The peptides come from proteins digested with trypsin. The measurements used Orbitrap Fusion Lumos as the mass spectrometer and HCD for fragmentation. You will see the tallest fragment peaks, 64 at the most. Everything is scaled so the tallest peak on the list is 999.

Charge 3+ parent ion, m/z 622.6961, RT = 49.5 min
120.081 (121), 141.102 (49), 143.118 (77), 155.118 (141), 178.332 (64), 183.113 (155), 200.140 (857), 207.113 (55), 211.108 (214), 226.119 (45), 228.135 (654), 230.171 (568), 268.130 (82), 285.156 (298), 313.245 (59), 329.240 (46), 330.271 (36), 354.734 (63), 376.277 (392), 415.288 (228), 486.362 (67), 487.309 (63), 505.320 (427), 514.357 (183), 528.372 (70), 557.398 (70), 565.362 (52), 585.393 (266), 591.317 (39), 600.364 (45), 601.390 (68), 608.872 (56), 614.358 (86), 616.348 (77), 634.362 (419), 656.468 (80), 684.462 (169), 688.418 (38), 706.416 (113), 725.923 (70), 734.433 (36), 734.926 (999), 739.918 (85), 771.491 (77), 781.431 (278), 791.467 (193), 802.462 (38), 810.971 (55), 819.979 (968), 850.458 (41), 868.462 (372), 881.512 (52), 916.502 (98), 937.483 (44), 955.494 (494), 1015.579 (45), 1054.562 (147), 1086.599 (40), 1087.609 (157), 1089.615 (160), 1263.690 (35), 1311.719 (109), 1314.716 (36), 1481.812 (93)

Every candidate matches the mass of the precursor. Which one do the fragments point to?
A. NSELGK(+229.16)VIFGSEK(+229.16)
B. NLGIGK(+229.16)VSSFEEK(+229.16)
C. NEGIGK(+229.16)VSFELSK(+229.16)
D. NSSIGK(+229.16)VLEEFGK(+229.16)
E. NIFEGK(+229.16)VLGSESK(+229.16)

Candidate B: NLGIGK(+229.16)VSSFEEK(+229.16).

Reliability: secure
Ions assigned: y(9)^2 = 734.926, y(11)^2 = 819.979, a(2) = 200.140, b(2) = 228.135, tag ion = 230.171, y(6) = 955.494, y(2) = 505.320, y(3) = 634.362, y(1) = 376.277, y(5) = 868.462, b(3) = 285.156, y(4) = 781.431, internal GIGK(+229.16) = 585.393, internal GK(+229.16) = 415.288, b(2)-NH3 = 211.108, y(10)^2 = 791.467, internal GK(+229.16)V = 514.357, y(7) = 1054.562, F immonium = 120.081, y(8)^2 = 706.416, b(3)-NH3 = 268.130, y(3)-H2O = 616.348, y(9)-H2O^2 = 725.923, internal IGK(+229.16) = 528.372, internal GK(+229.16)VS = 601.390, y(2)-H2O = 487.309, y(11)-H2O^2 = 810.971, y(6)-H2O = 937.483, y(5)-H2O = 850.458